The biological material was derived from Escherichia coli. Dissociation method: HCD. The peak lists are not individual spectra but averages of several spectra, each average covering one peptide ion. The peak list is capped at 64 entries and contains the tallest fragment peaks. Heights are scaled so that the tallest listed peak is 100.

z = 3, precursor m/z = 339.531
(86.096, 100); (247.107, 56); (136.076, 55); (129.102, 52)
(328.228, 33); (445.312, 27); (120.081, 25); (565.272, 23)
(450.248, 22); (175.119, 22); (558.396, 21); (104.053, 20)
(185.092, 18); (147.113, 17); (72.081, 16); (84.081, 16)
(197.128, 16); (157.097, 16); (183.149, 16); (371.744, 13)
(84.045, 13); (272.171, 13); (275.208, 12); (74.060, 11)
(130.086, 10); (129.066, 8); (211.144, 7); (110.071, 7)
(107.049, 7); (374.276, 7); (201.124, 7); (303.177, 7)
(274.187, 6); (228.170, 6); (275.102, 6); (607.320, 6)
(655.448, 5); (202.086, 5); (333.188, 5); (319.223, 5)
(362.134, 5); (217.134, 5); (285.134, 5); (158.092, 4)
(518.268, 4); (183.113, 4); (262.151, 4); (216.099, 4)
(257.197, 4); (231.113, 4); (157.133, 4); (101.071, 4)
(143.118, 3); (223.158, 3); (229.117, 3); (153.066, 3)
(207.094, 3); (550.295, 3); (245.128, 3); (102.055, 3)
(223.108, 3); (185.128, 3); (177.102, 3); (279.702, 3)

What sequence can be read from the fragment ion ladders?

The neutral mass is 1015.571 Da for the 3+ precursor at m/z 339.531.

y ladder, read from the C-terminal end, beginning with water plus a proton (19.018):
y1 147.113: +128.095 = K
y2 275.208: +128.095 = K
y3 374.276: +99.068 = V
y4 445.312: +71.036 = A
y5 558.396: +113.084 = L/I
y6 655.448: +97.052 = P
Mass difference, last y ion to MH+: 361.13 = a gap, left open

b series, read from the N-terminus, starting from a proton (1.007):
b ion 275.102: +274.095 = a gap, left open
b ion 362.134: +87.032 = S

From these steps alone: [274.095 Da]SPLAVKK. Mass does not tell L from I, so L stands for either.

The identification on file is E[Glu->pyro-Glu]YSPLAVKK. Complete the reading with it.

Gap 274.095 -> E[Glu->pyro-Glu]Y (274.095)
Calculated mass 1015.570 Da; observed 1015.571 Da.

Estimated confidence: 99%
Identified fragments:
72.08: imm(V)
74.06: y1^2+
84.05: a1
84.08: imm(K-17)
86.10: imm(L/I)
129.10: y1-18
130.09: y1-17
136.08: imm(Y)
147.11: y1
157.10: int. SP-28
157.13: int. LA-28
183.15: int. PL-28
185.09: int. SP
185.13: int. LA
211.14: int. PL
223.16: y4^2+
228.17: int. VK
247.11: a2
257.20: y2-18
275.10: b2
275.21: y2
279.70: y5^2+
328.23: y6^2+
362.13: b3
371.74: y7^2+
374.28: y3
445.31: y4
558.40: y5
655.45: y6